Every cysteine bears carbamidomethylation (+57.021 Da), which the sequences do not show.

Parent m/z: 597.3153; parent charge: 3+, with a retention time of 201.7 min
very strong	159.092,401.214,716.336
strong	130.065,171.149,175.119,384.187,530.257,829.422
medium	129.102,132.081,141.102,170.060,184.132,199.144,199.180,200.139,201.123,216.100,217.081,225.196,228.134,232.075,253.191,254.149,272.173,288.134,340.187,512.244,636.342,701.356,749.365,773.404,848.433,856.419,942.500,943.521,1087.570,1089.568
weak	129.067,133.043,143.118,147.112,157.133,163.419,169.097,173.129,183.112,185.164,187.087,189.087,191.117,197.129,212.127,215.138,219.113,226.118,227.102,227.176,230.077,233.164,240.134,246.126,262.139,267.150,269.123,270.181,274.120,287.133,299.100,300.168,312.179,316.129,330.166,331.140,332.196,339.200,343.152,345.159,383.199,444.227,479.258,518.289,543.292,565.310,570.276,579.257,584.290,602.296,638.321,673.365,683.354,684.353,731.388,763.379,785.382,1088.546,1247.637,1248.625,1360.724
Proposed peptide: VVACLSAFLLWEPER
Probability correct: 0.99
PTMs: only the fixed ones; Share of listed intensity explained: 64%; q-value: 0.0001; From protein: NAD(P)-binding domain-containing protein (A0A674H3V4); Protein's organism: Taeniopygia guttata; Precursor neutral mass: 1788.924 Da; Order not fixed by the main ion series: S6-A7, P13-E14
Identified fragments: [(133.04, "Imm-C(cam)"), (159.09, "Imm-W"), (171.15, "a2"), (173.13, "int. LS-CO"), (175.12, "y1"), (183.11, "int. LS-H2O"), (191.12, "int. AF-CO"), (199.14, "b2"), (199.18, "int. LL-CO"), (201.12, "int. LS"), (219.11, "int. AF"), (227.10, "int. EP"), (227.18, "int. LL"), (232.08, "int. AC"), (246.13, "int. CL-CO"), (270.18, "b3"), (274.12, "int. CL"), (287.13, "y2-NH3"), (288.13, "int. WE-CO"), (300.17, "int. LW"), (316.13, "int. WE"), (332.20, "int. AFL"), (345.16, "int. ACL"), (383.20, "y3-H2O"), (384.19, "y3-NH3"), (401.21, "y3"), (444.23, "int. VACL"), (512.24, "y4-H2O"), (530.26, "y4"), (543.29, "b5"), (683.35, "b7-H2O"), (716.34, "y5"), (829.42, "y6"), (848.43, "b8"), (942.50, "y7"), (1089.57, "y8"), (1247.64, "y10"), (1360.72, "y11")]

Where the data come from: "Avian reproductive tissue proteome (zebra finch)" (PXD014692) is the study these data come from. This one is from Taeniopygia guttata. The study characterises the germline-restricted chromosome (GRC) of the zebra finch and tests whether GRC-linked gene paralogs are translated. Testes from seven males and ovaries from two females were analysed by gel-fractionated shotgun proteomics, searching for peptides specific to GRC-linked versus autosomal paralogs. Conditions of this sample: run type: fraction series; extract: RIPA buffer protein extract, SDS-PAGE in-gel tryptic digest. Digestion was done with trypsin. Fragmentation was carried out by HCD, with Q Exactive as the instrument.